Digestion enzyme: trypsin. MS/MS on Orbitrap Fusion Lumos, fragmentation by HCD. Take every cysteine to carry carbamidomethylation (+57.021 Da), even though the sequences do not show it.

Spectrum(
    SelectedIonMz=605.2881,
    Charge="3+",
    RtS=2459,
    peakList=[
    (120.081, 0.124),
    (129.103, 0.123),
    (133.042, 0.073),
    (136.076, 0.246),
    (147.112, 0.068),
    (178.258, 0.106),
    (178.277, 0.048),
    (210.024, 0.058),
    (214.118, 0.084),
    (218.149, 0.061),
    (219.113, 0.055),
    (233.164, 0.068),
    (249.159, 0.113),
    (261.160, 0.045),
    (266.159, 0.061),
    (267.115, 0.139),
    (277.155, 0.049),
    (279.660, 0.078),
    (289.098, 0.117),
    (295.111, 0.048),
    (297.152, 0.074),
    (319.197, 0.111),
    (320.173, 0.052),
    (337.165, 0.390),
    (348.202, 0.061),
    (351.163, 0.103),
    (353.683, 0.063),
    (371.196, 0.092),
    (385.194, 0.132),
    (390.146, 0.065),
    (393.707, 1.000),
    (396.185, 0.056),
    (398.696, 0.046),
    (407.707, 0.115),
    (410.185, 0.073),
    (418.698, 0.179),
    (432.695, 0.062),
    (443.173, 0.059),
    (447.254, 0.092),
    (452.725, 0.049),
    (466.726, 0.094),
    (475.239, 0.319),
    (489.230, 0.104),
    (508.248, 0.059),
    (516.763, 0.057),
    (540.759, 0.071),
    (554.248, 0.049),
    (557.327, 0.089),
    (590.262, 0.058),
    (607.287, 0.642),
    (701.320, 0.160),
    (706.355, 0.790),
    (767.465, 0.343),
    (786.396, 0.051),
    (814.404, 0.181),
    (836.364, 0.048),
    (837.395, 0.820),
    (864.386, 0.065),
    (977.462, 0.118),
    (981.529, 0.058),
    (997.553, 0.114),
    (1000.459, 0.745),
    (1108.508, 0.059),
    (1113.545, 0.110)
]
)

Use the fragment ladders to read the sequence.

Precursor at m/z 605.2881 and 3+, hence neutral mass 1812.842 Da.

Stepping through the y ions from the C-terminus, beginning from water plus a proton (19.018):
y1 147.112: +128.094 = K
y2 218.149: +71.037 = A
y3 319.197: +101.048 = T
y4 447.254: +128.057 = Q
y5 607.287: +160.033 = C(+57.02)
y6 706.355: +99.068 = V
y7 837.395: +131.040 = M
y8 1000.459: +163.064 = Y
y9 1113.545: +113.086 = L/I
Remainder from the last y ion to MH+: 700.30 = unidentified residues

b ions in order from the N-terminus, measured from a proton (1.007):
b2 266.159: +265.152 = a gap that may be H + K (this step gives no order)
b4 554.248: +288.089 = a gap that may be C(+57.02) + Q (this step gives no order)
b5 701.320: +147.072 = F
b6 814.404: +113.084 = L/I
b7 977.462: +163.058 = Y
b8 1108.508: +131.046 = M

What the steps support is {265.152}{288.089}FLYMVCQTAK; they leave the rest open. Read L as L or I.

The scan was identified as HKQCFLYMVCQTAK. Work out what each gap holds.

- HK: calculated 265.154, observed 265.152
- QC(+57.02): calculated 288.089, observed 288.089
The whole peptide comes to 1812.847 Da, against 1812.842 measured.

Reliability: 99%
Explained peaks: immonium F 120.081; y1-H2O 129.103; immonium C(cam) 133.042; immonium Y 136.076; y1 147.112; y2 218.149; int. FL-CO 233.164; int. LY-CO 249.159; int. FL 261.160; b2 266.159; int. YM-CO 267.115; int. LY 277.155; int. QC 289.098; int. YM 295.111; y3 319.197; b5(2+) 351.163; y6(2+) 353.683; int. CQT 390.146; b6-H2O(2+) 398.696; b6(2+) 407.707; y4 447.254; b7(2+) 489.230; b4 554.248; y5-NH3 590.262; y5 607.287; b5 701.320; y6 706.355; b6 814.404; y7 837.395; b7 977.462; y8 1000.459; b8 1108.508; y9 1113.545